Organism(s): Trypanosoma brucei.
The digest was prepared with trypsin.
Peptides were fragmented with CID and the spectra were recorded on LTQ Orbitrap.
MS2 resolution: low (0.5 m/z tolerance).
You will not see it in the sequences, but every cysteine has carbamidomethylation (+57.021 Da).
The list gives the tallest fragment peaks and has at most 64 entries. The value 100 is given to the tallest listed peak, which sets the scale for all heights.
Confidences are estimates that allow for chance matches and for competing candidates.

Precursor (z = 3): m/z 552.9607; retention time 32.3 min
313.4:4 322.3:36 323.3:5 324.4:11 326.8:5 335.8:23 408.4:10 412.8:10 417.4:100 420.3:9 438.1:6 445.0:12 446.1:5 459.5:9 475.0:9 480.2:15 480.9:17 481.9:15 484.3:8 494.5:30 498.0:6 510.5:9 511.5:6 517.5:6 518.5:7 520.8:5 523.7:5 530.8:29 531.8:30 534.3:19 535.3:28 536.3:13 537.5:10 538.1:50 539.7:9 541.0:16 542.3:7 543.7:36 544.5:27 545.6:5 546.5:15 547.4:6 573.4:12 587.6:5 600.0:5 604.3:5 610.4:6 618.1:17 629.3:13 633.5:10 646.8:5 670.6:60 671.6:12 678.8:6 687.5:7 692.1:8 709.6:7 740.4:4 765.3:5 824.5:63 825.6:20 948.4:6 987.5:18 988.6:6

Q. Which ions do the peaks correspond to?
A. y4 = 459.5; y5 = 573.4; y6 = 670.6; y6(2+) = 335.8; y7(2+) = 417.4; y8 = 948.4; y8(2+) = 475.0; y9(2+) = 510.5; y11(2+) = 587.6; b4 = 484.3; b7 = 709.6; b8 = 824.5; b8(2+) = 412.8; b9 = 987.5; b9(2+) = 494.5; b11(2+) = 600.0; b13(2+) = 692.1; y7-H2O(2+) = 408.4; y6 isotope = 671.6; b8 isotope = 825.6; b9 isotope = 988.6

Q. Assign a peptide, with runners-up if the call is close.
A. VDRLPGADYPNPSKK, probability 99%

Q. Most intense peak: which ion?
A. Peak at m/z 417.4, assigned y7(2+): the last 7 residues (YPNPSKK), charge 2+.

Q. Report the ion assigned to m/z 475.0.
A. m/z: 475.0 | Ion: y8(2+) | Description: the last 8 residues (DYPNPSKK), charge 2+

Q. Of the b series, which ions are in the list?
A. b4, b7, b8, b9, b11 and b13.